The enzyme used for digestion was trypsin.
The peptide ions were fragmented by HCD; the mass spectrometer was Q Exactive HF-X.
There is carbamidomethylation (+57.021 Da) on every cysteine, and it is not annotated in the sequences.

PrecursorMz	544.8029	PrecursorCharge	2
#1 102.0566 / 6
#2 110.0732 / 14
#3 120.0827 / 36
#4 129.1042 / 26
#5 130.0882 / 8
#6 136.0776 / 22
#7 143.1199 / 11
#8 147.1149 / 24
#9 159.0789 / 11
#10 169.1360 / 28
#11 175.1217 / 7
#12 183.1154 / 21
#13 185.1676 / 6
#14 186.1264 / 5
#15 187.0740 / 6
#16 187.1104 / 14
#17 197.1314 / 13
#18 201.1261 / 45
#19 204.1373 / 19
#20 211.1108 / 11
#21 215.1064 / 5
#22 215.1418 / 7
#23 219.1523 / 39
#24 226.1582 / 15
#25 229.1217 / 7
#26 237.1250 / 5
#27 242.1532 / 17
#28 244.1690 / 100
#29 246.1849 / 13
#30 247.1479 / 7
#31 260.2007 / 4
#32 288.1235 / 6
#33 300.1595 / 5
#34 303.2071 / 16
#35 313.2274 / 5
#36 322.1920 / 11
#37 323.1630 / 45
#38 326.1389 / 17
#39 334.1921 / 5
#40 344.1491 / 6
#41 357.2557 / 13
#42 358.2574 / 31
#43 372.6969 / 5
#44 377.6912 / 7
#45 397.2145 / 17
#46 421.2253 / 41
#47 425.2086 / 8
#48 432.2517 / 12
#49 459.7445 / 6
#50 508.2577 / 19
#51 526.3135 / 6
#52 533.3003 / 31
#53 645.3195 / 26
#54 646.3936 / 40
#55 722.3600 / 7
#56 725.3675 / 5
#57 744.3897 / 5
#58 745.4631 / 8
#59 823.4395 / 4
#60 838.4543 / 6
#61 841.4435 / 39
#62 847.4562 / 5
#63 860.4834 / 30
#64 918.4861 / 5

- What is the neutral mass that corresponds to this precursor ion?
  First m/z − 1.00728, then × 2: 1087.591 Da.

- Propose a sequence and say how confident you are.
  EVDVLTGEVK - almost certain, 99%

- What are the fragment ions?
  102.0566 [a1], 129.1042 [y1-H2O], 130.0882 [y1-NH3], 147.1149 [y1], 201.1261 [a2], 211.1108 [b2-H2O], 229.1217 [b2], 246.1849 [y2], 288.1235 [int. TGE], 326.1389 [b3-H2O], 344.1491 [b3], 425.2086 [b4-H2O], 432.2517 [y4], 533.3003 [y5], 745.4631 [y7], 860.4834 [y8]